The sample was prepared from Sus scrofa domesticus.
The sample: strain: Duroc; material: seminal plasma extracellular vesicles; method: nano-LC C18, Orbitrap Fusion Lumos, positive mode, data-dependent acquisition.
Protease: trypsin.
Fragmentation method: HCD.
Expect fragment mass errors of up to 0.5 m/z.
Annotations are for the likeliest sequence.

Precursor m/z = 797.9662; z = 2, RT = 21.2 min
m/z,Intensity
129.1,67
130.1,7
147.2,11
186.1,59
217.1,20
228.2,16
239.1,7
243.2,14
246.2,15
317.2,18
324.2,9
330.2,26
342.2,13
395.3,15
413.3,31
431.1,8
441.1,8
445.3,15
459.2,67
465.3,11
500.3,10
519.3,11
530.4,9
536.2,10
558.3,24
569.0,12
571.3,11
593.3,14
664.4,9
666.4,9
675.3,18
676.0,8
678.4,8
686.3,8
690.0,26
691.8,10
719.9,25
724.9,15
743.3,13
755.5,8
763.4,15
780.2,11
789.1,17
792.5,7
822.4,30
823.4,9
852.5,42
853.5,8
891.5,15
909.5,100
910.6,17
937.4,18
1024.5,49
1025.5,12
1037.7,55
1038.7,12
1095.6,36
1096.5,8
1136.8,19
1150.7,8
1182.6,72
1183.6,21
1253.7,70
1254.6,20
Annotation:
147.2  y1
246.2  y2
317.2  y3
445.3  y4
755.5  y7
852.5  y8
909.5  y9
1037.7  y10
519.3  y10++
1136.8  y11
569.0  y11++
690.0  y13++
217.1  b2
330.2  b3
459.2  b4
558.3  b5
686.3  b6
743.3  b7
937.4  b9
1150.7  b11
129.1  y1-H2O
228.2  y2-H2O
891.5  y9-H2O
441.1  b4-H2O
822.4  b8-H2O
431.1  a4
530.4  a5
789.1  precursor-H2O++
823.4  b8-H2O 13C
853.5  y8 13C
910.6  y9 13C
1038.7  y10 13C
Proposed peptides: {"TDLEVKGPPNVKAVK": "very strong"}
Modified residues: none
Chemical formula: C71H123N19O22
Monoisotopic mass: 1593.9090 Da
Share of listed intensity explained: 54%
Bond coverage: 12 of 14
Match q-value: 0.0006
Organism: Sus scrofa
Measured neutral mass: 1593.918 Da
Order not fixed by the main ion series: T1-D2, N10-V11